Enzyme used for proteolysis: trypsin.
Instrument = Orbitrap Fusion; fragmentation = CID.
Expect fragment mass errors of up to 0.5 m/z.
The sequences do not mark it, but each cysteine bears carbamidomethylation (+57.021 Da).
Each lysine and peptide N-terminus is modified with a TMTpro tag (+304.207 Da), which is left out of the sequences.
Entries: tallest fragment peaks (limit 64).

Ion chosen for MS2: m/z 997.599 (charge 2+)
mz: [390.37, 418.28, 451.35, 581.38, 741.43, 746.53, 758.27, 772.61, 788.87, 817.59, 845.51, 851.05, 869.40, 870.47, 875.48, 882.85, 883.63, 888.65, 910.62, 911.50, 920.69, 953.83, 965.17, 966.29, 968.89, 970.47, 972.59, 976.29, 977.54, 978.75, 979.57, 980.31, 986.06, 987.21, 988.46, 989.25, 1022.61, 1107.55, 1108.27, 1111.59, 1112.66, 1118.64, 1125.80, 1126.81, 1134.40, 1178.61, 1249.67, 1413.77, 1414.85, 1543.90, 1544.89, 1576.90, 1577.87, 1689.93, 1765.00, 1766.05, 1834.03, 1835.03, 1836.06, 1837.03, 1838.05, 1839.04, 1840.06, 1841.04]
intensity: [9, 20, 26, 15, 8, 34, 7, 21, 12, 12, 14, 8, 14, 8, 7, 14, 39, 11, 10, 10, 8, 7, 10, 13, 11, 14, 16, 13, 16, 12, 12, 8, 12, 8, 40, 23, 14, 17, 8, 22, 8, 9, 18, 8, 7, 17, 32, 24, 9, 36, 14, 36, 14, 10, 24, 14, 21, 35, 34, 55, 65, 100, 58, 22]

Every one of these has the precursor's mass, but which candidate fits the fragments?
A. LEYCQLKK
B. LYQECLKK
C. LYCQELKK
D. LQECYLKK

It is C, LYCQELKK.

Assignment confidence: high
Fragment assignments: {"a1": 390.37, "b1": 418.28, "y1": 451.35, "b2": 581.38, "b3": 741.43, "b7^2": 772.61, "y7^2": 788.87, "b4": 869.40, "b4 iso1": 870.47, "y2": 883.63, "a5": 970.47, "precursor-H2O^2": 988.46, "b6": 1111.59, "b6 iso1": 1112.66, "y4": 1125.80, "y4 iso1": 1126.81, "y6": 1413.77, "y6 iso1": 1414.85, "b7": 1543.90, "b7 iso1": 1544.89, "y7": 1576.90, "y7 iso1": 1577.87}